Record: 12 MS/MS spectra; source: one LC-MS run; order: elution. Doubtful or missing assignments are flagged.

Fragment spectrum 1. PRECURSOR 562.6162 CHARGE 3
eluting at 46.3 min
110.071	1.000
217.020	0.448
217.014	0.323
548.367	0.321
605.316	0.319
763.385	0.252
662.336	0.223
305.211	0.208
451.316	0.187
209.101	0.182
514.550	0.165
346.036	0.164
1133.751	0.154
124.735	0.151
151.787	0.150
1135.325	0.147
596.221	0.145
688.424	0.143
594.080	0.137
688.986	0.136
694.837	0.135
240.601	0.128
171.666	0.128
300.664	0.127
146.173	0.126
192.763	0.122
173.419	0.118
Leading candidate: [TMTpro]-GQDGTHAS[Phospho]PK[TMTpro] (very high, 99%)
Bonds covered: 5 of 9 | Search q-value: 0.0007 | Observed mass: 1684.827 Da | Stretches of unproven order: G1-D3, H6-S8
Fragment annotation: imm(H) at 110.071 | y2 at 548.367 | b3 at 605.316 | b5 at 763.385 | b4 at 662.336 | whole tag at 305.211 | y1 at 451.316 | int(HA) at 209.101 | y4-H3PO4 at 688.424

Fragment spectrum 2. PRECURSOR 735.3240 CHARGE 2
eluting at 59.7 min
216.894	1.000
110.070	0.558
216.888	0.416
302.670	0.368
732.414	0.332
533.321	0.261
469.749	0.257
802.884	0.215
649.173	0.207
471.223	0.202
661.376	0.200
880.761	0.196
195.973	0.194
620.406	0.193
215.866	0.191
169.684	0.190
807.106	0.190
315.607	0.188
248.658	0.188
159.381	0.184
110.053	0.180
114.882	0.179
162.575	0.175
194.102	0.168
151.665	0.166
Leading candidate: [TMTpro]-LDQAHS[Phospho]ASQE (low, 60%); else [TMTpro]-LDQAHSAS[Phospho]QE (very low, 25%)
Observed mass: 1468.633 Da
Fragment annotation for the leading candidate: imm(H) at 110.070 | b4 at 732.414 | b2 at 533.321 | b6-H3PO4^2 at 469.749 | b3 at 661.376

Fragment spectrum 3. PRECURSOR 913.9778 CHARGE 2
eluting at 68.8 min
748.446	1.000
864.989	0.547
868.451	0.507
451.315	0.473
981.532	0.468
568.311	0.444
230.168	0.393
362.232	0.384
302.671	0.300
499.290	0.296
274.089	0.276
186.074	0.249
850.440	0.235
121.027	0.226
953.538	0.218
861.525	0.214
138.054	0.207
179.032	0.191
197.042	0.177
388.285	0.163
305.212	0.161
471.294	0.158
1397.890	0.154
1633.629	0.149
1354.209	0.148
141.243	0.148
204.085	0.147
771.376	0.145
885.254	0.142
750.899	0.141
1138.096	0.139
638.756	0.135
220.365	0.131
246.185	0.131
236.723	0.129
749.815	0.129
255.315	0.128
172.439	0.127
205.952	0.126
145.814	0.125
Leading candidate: [TMTpro]-GHS[Phospho]ATQLPAEK[TMTpro] (high, 85%); else [TMTpro]-GHSAT[Phospho]QLPAEK[TMTpro] (very low, 10%)
Bonds covered: 5 of 10 | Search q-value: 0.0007 | Observed mass: 1825.941 Da | Stretches of unproven order: S3-Q6, P8-E10
Fragment annotation for the leading candidate: y4 at 748.446 | parent-H3PO4^2 at 864.989 | b6-H3PO4 at 868.451 | y1 at 451.315 | b7-H3PO4 at 981.532 | b3-H3PO4 at 568.311 | b1 at 362.232 | b2 at 499.290 | y5 at 861.525 | whole tag at 305.212 | a2 at 471.294

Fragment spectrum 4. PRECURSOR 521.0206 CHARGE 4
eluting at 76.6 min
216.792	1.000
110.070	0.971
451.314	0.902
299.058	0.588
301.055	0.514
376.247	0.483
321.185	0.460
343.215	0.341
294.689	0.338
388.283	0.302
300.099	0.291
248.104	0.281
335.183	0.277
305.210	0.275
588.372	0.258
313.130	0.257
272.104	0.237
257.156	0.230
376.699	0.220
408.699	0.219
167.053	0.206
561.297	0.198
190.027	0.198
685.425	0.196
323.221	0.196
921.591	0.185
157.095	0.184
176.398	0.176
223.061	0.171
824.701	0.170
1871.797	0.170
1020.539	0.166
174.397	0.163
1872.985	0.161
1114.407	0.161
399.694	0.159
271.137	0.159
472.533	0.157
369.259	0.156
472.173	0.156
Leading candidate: [TMTpro]-AHS[Phospho]SM[Oxidation]VGVNLPHK[TMTpro] (low, 55%); else [TMTpro]-AHSS[Phospho]M[Oxidation]VGVNLPHK[TMTpro] (low, 40%)
Observed mass: 2080.053 Da
Fragment annotation for the leading candidate: imm(H) at 110.070 | y1 at 451.314 | b1 at 376.247 | y3^2 at 343.215 | y2^2 at 294.689 | b4-H3PO4^2 at 335.183 | whole tag at 305.210 | y2 at 588.372 | b2^2 at 257.156 | b5-H3PO4^2 at 408.699 | y3 at 685.425 | int(GVN) at 271.137

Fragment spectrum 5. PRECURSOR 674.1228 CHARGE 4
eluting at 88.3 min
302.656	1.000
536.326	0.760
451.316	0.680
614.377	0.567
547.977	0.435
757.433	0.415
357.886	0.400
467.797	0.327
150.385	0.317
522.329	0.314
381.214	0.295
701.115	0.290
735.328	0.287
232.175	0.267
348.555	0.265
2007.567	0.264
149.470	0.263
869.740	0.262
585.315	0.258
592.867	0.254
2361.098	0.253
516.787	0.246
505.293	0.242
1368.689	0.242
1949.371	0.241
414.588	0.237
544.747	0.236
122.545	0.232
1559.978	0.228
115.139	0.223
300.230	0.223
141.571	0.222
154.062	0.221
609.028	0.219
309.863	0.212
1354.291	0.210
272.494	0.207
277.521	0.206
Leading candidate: [TMTpro]-S[Phospho]K[TMTpro]QHLGGSQQLLNYK[TMTpro] (high, 90%)
Bonds covered: 4 of 14 | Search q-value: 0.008 | Observed mass: 2692.462 Da | Stretches of unproven order: S1-Q3, L5-N13
Fragment annotation: b4-H3PO4^2 at 536.326 | y1 at 451.316 | y2 at 614.377 | b9-H3PO4^2 at 757.433 | b3-H3PO4^2 at 467.797 | b4^2 at 585.315 | b5-H3PO4^2 at 592.867 | b3^2 at 516.787

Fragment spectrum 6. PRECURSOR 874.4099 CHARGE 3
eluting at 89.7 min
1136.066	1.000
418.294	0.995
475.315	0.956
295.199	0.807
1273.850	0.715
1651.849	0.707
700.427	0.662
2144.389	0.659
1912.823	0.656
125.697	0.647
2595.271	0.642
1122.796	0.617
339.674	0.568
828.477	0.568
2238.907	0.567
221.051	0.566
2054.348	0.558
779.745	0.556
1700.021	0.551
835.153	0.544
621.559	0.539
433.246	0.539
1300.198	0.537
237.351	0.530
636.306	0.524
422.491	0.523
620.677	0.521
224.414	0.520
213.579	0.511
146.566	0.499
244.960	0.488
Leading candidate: none found
Observed mass: 2620.208 Da

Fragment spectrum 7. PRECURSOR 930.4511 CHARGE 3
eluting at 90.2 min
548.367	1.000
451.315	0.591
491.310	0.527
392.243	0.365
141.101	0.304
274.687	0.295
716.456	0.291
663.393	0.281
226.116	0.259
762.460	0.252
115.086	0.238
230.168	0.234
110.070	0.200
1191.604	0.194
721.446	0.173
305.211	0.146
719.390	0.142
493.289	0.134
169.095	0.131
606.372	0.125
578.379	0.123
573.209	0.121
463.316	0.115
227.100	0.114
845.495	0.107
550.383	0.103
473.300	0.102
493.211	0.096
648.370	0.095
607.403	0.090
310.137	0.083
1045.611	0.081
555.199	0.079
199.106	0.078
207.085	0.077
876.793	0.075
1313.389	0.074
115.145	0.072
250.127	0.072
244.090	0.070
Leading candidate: [TMTpro]-STIGVM[Oxidation]VTAS[Phospho]HNPEEDNGVK[TMTpro] (low, 55%); else [TMTpro]-STIGVM[Oxidation]VT[Phospho]ASHNPEEDNGVK[TMTpro] (low, 40%)
Observed mass: 2788.331 Da
Fragment annotation for the leading candidate: y1 at 451.315 | b1 at 392.243 | b4 at 663.393 | b5 at 762.460 | imm(H) at 110.070 | y8 at 1191.604 | y4 at 721.446 | whole tag at 305.211 | b2 at 493.289 | b3 at 606.372 | a3 at 578.379 | b6-CH4SO at 845.495 | y2 at 550.383 | y3 at 607.403 | b8-CH4SO at 1045.611

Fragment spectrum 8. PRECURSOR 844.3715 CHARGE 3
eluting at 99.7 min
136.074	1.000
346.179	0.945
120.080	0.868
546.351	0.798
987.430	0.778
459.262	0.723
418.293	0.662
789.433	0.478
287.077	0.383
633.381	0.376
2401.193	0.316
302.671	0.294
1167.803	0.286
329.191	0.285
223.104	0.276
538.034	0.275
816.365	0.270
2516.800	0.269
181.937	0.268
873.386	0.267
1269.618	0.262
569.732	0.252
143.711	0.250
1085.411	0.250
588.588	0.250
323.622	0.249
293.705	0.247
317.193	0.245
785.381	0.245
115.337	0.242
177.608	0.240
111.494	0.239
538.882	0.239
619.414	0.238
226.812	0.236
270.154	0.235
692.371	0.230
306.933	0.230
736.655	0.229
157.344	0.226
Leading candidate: [TMTpro]-LQSSSASYGGGFGGGS[Phospho]C[Carbamidomethyl]QLGGGR (high, 90%)
Bonds covered: 6 of 22 | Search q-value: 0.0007 | Observed mass: 2530.093 Da | Stretches of unproven order: S4-F12, G13-Q18, G20-R23
Fragment annotation: imm(Y) at 136.074 | y4 at 346.179 | imm(F) at 120.080 | b2 at 546.351 | y11-H3PO4 at 987.430 | y5 at 459.262 | b1 at 418.293 | b5-H2O at 789.433 | b3 at 633.381 | y8-H3PO4 at 816.365 | y9-H3PO4 at 873.386 | y11 at 1085.411

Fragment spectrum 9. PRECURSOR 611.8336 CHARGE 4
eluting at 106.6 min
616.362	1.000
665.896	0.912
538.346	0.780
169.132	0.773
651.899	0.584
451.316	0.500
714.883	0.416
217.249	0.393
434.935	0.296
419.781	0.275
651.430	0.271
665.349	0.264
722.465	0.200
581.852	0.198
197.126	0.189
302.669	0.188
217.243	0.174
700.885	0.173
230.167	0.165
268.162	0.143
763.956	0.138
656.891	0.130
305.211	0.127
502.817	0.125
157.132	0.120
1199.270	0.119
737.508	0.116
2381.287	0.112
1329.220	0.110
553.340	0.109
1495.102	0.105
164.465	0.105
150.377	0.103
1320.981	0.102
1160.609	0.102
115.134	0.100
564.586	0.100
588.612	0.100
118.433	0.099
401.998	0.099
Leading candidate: [TMTpro]-K[TMTpro]TPS[Phospho]TGS[Phospho]VPVALSK[TMTpro] (high, 90%); else [TMTpro]-K[TMTpro]T[Phospho]PSTGS[Phospho]VPVALSK[TMTpro] (very low, 5%)
Bonds covered: 6 of 13 | Observed mass: 2443.305 Da | Stretches of unproven order: P3-V10
Fragment annotation for the leading candidate: y2 at 538.346 | y1 at 451.316 | b8-H3PO4^2 at 714.883 | b2^2 at 419.781 | y3 at 651.430 | b7-H3PO4^2 at 665.349 | y4 at 722.465 | b6-H3PO4^2 at 581.852 | int(PVA) at 268.162 | whole tag at 305.211 | b4-H3PO4^2 at 502.817 | b1 at 737.508 | b5-H3PO4^2 at 553.340

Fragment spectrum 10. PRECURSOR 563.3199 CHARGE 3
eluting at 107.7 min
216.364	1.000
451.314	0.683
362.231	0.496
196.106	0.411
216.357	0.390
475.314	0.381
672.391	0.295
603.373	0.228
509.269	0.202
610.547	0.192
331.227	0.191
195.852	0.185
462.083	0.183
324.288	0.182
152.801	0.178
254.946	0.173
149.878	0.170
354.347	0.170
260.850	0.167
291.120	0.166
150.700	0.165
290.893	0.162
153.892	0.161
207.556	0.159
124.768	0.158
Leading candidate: [TMTpro]-GIQS[Phospho]LGSPIK[TMTpro] (low, 60%); else [TMTpro]-GIQSLGS[Phospho]PIK[TMTpro] (low, 40%)
Observed mass: 1686.938 Da
Fragment annotation for the leading candidate: y1 at 451.314 | b1 at 362.231 | b2 at 475.314 | b4-H3PO4 at 672.391 | b3 at 603.373 | y3^2 at 331.227

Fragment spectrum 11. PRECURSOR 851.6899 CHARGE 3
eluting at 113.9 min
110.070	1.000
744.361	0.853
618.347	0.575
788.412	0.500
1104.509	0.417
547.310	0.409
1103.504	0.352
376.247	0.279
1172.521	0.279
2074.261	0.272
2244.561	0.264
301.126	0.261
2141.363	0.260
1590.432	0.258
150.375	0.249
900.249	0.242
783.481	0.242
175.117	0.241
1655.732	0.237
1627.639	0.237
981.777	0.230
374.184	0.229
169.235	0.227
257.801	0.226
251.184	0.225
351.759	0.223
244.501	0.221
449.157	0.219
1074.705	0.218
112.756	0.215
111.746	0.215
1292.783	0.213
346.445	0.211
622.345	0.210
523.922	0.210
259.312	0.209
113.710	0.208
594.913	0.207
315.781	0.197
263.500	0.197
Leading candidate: [TMTpro]-AGGGAST[Phospho]PYHS[Phospho]PFDTGYTFR (moderate, 70%); else [TMTpro]-AGGGAS[Phospho]TPYHS[Phospho]PFDTGYTFR (very low, 15%)
Observed mass: 2552.048 Da
Fragment annotation for the leading candidate: imm(H) at 110.070 | y6 at 744.361 | b5 at 618.347 | b7-H3PO4 at 788.412 | y9 13C at 1104.509 | b4 at 547.310 | y9 at 1103.504 | b1 at 376.247 | y10-H3PO4 at 1172.521 | y1 at 175.117

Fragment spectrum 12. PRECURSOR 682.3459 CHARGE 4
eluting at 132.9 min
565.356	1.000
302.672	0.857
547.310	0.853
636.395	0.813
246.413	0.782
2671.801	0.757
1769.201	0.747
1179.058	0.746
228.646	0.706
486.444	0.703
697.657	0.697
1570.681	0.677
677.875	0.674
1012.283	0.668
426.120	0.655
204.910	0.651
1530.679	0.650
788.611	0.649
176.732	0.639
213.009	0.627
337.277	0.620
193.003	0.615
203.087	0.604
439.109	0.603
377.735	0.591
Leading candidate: [TMTpro]-QGGSQSSY[Phospho]VLQTEELVANK[TMTpro] (very low, 35%); else [TMTpro]-QGGS[Phospho]QSSYVLQTEELVANK[TMTpro] (very low, 10%); else [TMTpro]-QGGSQSS[Phospho]YVLQTEELVANK[TMTpro] (very low, 5%); else [TMTpro]-QGGSQS[Phospho]SYVLQTEELVANK[TMTpro] (very low, 5%)
Observed mass: 2725.354 Da
Fragment annotation for the leading candidate: y2 at 565.356 | b3 at 547.310 | y3 at 636.395

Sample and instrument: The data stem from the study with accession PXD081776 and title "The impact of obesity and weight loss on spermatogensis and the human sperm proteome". Sample organism: Homo sapiens. Obese participants were followed before and 3 and 6 months after bariatric surgery, and compared with normal-weight controls. Sperm and seminal fluid proteomes and phosphoproteomes were measured with TMT labelling. Digestion: trypsin. MS/MS on Q Exactive, fragmentation by HCD.